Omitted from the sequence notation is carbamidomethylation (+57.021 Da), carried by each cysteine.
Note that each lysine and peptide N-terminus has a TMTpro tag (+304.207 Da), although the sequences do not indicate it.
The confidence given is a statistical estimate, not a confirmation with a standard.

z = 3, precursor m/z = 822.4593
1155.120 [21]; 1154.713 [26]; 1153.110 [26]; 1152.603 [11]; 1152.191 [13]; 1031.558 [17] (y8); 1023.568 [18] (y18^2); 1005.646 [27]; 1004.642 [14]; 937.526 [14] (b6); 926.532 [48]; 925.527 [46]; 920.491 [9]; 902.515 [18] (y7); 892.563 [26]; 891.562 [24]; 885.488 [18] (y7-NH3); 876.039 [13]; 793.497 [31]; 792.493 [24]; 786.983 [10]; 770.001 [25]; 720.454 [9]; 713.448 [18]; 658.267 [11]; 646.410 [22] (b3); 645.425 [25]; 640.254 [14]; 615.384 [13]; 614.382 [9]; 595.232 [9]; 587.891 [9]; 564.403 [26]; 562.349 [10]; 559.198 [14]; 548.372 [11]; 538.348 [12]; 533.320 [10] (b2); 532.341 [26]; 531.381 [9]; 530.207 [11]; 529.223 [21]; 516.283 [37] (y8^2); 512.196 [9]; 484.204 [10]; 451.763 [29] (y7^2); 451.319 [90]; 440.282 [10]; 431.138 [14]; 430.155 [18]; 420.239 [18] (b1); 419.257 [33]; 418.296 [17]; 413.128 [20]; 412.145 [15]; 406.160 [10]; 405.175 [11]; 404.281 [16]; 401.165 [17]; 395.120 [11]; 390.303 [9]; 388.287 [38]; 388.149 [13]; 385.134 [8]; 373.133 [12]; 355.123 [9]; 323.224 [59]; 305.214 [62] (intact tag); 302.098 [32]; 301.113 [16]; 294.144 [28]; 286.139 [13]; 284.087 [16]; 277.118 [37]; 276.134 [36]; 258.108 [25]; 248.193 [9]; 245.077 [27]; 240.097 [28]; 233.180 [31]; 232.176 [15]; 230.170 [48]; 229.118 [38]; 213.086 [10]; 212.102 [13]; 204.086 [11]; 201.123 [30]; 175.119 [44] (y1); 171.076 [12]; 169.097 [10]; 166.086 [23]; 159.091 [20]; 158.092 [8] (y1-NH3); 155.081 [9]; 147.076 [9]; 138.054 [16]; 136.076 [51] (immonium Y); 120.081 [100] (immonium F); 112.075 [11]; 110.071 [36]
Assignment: DLLFGSIVAVDEPTRPIYR (probable)
Modifications: only the fixed ones; Formula: C107[13C]7H182N26[15N]2O32; Intensity explained: 21%; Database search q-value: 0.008; Source protein: Chondroitin sulfate proteoglycan 4 (CSPG4, Q6UVK1); Location: 1062-1080; Protein's organism: Homo sapiens; Precursor neutral mass: 2464.356 Da; Stretches of unproven order: F4-S6, I7-D11, P13-Y18

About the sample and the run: The sample analysed here came from Homo sapiens. The peptides result from digestion with trypsin. Instrument: Orbitrap Exploris 480 (fragmentation by HCD).